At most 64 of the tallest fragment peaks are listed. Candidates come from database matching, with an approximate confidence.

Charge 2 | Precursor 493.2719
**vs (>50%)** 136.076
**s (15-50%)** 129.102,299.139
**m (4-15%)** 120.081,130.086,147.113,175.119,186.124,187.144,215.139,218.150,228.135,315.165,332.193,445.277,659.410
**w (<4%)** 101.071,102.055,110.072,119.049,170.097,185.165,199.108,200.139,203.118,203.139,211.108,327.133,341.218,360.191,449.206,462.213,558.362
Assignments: y1 +K at 147.11, y2 +A at 218.15, y3 +N at 332.19, y4 +I at 445.28, y5 +L at 558.36, y6 +T at 659.41, b2 +YY at 327.13, y1-18 at 129.10, y1-17 at 130.09, y2-18 at 200.14, y3-17 at 315.17, a2 at 299.14, internal TL-28 at 187.14, internal TL at 215.14, internal IN at 228.14, internal LIN at 341.22, imm. Y at 136.08
Proposed peptide: YYTLINAK, probability 99%
Modified residues: none; Formula: C47H72N10O13; Calculated mass: 984.5280 Da; Precursor error: +1.2 ppm; Matched intensity: 80%; Bonds covered: 6 of 7; Order not shown by the fragments: none

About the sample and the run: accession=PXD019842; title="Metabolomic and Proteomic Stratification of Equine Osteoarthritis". The sample under study is from Equus caballus. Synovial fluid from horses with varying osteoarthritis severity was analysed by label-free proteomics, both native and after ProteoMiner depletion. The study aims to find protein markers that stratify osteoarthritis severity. The sample: material: synovial fluid; extract: ProteoMiner depleted. The digesting enzyme was trypsin. The instrument was Q Exactive.